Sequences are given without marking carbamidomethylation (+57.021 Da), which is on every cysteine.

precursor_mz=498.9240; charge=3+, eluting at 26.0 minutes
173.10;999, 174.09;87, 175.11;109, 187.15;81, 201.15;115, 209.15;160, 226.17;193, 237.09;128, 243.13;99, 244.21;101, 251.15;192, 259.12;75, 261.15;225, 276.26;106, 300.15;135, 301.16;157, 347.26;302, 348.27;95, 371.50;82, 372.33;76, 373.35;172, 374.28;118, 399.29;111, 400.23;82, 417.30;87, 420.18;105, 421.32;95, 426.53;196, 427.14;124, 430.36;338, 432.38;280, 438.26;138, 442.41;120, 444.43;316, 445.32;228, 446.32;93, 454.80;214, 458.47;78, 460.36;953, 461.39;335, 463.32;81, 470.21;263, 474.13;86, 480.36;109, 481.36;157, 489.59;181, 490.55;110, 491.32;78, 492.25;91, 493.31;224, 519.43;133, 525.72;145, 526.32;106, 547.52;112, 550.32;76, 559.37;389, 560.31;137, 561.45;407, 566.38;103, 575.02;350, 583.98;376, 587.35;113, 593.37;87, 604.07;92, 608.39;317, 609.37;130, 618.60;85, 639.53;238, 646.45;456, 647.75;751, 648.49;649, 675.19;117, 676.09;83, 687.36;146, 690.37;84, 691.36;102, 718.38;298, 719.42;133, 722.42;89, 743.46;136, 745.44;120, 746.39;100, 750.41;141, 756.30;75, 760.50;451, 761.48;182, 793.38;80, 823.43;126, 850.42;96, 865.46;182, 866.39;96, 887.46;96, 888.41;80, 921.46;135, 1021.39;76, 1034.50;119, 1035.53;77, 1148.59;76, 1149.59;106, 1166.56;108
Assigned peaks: y2 +NK (261.15); y5 +YAI (608.39); y6 +H (745.44); y6++ (373.35); y7++ +Y (454.80); y8++ +E (519.43); y9 +E (1166.56); y9++ (583.98); y10++ +K (647.75); b2 +SL (201.15); b4 +KE (458.47); b5 +E (587.35); b6 +Y (750.41); b7 +H (887.46); b7++ (444.43); b8++ +Y (525.72); b9++ +A (561.45); b11++ +IN (675.19); y2-H2O (243.13); y2-NH3 (244.21); y9-H2O (1148.59); a2 (173.10); a3 (301.16); y5 iso1 (609.37)
Candidates, best first:
* SLKEEYHYAINK	secure, 99%
Chemical formula: C68H103N17O21; Mass error: -0.9 ppm; Matched intensity: 31%; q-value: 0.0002; Observed mass: 1493.750 Da

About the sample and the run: Recorded for this sample: organism: enrichment culture (Acetobacterium wieringae and Comamonas sp.); material: cells; medium: H2/bicarbonate minimal medium; treatment: isoprene; time: 10 days. The digestion used trypsin. MS/MS on Orbitrap Fusion Lumos, fragmentation by HCD. Fragment m/z values are accurate only to about 0.5.